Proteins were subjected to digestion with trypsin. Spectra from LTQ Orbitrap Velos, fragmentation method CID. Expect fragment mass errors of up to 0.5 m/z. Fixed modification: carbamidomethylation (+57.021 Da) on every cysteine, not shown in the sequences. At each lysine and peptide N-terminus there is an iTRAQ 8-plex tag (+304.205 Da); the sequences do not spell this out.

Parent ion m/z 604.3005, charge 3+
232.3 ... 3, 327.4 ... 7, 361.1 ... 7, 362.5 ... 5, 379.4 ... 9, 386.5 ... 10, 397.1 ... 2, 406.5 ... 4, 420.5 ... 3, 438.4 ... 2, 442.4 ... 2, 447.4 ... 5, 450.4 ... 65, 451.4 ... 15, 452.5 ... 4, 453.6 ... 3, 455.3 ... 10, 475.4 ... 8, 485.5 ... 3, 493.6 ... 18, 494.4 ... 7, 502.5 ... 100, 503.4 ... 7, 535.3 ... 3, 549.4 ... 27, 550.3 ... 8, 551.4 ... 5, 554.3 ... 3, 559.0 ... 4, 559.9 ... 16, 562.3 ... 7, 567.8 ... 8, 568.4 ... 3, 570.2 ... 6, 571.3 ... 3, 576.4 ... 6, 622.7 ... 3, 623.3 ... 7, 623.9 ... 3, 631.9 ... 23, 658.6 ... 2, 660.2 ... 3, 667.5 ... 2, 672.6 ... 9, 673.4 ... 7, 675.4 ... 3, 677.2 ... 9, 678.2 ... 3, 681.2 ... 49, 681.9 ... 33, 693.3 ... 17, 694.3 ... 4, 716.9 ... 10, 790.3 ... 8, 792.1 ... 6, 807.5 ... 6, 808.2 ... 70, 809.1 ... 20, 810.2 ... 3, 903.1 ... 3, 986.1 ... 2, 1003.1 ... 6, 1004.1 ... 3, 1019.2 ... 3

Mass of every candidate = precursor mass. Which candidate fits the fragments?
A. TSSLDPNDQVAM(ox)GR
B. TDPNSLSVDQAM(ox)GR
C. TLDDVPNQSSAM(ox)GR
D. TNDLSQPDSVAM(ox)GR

Choose A, TSSLDPNDQVAM(ox)GR.

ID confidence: almost certain
Assigned peaks:
y2: 232.3
y3: 379.4
b1: 406.5
y4: 450.4
y4 M+1: 451.4
b2 or y9-H2O 2+: 493.6
y9 2+: 502.5
y5: 549.4
y5 M+1: 550.3
y10 2+: 559.9
b9 2+: 631.9
b10-H2O 2+: 672.6
y6: 677.2
y6 M+1: 678.2
b10 2+: 681.2
b4: 693.3
b4 M+1: 694.3
b11 2+: 716.9
b5: 808.2
b5 M+1: 809.1